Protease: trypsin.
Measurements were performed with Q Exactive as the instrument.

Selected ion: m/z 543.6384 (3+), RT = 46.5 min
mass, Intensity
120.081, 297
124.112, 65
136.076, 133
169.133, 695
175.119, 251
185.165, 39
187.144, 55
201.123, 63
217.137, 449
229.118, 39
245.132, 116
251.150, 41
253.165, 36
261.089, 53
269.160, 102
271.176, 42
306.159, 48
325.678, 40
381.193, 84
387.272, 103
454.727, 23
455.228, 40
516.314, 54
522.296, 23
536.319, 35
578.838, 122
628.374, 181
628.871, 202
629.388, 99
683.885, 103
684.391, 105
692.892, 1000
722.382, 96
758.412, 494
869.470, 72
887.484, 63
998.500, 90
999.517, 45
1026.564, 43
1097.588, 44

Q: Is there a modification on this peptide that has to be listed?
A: No, there is none to report.

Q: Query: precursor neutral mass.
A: The expression (m/z − 1.00728) × 3 evaluates to 1627.893 Da.

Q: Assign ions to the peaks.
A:
- 692.892: y11^2
- 758.412: y12^2
- 217.137: a2
- 175.119: y1
- 628.871: y10^2 isotope
- 628.374: y10^2
- 578.838: y9^2
- 245.132: b2
- 684.391: y11-18^2 isotope
- 387.272: y3
- 683.885: y11-18^2
- 869.470: y7-18
- 887.484: y7
- 201.123: int. EV-28
- 516.314: y4
- 261.089: int. ME
- 1026.564: y8-17
- 271.176: y2-17
- 455.228: b4-18
- 229.118: int. EV
- 522.296: y8^2

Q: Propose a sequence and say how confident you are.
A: LMEVIREELEVIR
Match confidence: firm
Alternative assignments: none

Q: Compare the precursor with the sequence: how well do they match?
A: Theoretical m/z = 543.6395, thus error = -2.1 ppm.

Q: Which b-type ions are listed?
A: b2.